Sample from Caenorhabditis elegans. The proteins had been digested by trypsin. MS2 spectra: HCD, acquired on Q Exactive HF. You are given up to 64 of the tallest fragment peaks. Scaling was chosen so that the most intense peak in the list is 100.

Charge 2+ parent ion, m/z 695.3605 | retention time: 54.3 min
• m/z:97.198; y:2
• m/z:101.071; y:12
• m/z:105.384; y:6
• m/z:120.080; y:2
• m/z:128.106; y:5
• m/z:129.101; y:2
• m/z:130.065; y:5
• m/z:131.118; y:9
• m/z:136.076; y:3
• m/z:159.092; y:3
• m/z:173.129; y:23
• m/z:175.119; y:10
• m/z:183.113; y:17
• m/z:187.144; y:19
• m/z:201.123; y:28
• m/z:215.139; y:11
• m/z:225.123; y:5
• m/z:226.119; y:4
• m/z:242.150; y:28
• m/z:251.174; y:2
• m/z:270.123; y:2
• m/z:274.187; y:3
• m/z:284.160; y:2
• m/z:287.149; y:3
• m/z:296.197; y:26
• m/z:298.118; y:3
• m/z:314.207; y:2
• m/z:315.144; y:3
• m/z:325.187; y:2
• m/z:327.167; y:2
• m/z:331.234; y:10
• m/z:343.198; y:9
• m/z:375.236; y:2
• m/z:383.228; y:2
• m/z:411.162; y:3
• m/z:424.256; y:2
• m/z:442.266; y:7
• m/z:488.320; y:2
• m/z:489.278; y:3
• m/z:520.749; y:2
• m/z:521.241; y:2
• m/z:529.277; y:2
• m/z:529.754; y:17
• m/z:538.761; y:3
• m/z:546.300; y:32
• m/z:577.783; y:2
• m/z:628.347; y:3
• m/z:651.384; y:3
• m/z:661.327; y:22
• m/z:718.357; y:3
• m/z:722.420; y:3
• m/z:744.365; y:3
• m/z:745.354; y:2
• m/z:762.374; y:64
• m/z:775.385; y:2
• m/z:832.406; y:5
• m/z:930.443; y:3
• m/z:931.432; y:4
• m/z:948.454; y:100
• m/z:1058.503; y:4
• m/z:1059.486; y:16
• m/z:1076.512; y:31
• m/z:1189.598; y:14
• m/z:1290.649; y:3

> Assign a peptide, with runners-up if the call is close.
VTLQWTDGNTVR
Conf.: very strong

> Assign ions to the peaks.
immonium Q at 101.071 | immonium W at 159.092 | a2 at 173.129 | y1 at 175.119 | b2-H2O at 183.113 | TL-CO internal at 187.144 | b2 at 201.123 | TL internal at 215.139 | LQ internal at 242.150 | y2 at 274.187 | QW-CO internal at 287.149 | b3-H2O at 296.197 | b3 at 314.207 | QW internal at 315.144 | TLQ-H2O internal at 325.187 | TLQ internal at 343.198 | y3 at 375.236 | b4-H2O at 424.256 | b4 at 442.266 | y4 at 489.278 | y5-NH3 at 529.277 | y9-H2O++ at 529.754 | y9++ at 538.761 | y5 at 546.300 | b5 at 628.347 | y6 at 661.327 | y7-H2O at 744.365 | y7-NH3 at 745.354 | y7 at 762.374 | y8-H2O at 930.443 | y8-NH3 at 931.432 | y8 at 948.454 | y9-H2O at 1058.503 | y9-NH3 at 1059.486 | y9 at 1076.512 | y10 at 1189.598 | y11 at 1290.649

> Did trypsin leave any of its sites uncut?
No missed cleavages.

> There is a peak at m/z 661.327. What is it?
The peak at m/z 661.327 is y6: the last 6 residues (DGNTVR), charge 1+.

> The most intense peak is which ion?
m/z 948.454, ion y8, the last 8 residues (WTDGNTVR), charge 1+.

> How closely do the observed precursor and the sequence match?
m/z (calc) = 695.3597; error = +1.2 ppm.